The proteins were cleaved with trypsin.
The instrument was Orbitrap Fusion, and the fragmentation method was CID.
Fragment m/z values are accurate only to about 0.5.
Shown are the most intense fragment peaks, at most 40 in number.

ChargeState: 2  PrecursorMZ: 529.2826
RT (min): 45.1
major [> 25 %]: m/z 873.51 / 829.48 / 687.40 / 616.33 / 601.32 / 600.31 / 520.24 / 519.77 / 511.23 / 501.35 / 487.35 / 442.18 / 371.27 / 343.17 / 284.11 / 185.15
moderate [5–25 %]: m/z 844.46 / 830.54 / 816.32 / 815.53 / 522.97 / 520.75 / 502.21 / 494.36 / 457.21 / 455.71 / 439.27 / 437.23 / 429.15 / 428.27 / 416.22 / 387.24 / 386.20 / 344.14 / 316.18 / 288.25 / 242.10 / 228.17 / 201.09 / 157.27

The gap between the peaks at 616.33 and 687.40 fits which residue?
The match is alanine (A): gap 71.07, residue mass 71.04.

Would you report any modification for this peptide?
Negative.

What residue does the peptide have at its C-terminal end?
R = arginine.

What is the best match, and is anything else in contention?
1. ALGEAEAQLR	99%

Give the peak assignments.
157.27,a2 or y1-18
185.15,b2
242.10,b3
288.25,y2
343.17,a4
371.27,b4
416.22,y3
437.23,y8^2+
442.18,b5
487.35,y4
520.24,precursor-18^2+
616.33,y5
687.40,y6
873.51,y8

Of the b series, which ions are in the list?
b2, b3, b4 and b5.